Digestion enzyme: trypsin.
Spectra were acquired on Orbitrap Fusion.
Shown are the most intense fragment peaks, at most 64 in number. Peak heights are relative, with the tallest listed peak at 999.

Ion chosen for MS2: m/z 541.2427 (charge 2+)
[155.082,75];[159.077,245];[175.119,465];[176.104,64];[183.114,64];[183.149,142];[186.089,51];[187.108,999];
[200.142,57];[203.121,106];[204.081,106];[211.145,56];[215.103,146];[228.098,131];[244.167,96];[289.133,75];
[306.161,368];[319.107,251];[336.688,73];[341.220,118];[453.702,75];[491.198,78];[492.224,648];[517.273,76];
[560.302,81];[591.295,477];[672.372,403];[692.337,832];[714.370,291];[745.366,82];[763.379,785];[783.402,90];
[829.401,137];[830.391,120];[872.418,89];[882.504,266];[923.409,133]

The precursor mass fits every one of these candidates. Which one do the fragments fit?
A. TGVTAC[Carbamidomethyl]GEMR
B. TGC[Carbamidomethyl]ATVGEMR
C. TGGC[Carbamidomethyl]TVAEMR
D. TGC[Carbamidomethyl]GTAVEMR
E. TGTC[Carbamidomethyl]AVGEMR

B; TGC[Carbamidomethyl]ATVGEMR.

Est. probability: 0.99
Annotation: 159.077 b2 | 175.119 y1 | 289.133 y2-NH3 | 306.161 y2 | 319.107 b3 | 491.198 b5 | 492.224 y4 | 591.295 y5 | 692.337 y6 | 745.366 y7-H2O | 763.379 y7 | 923.409 y8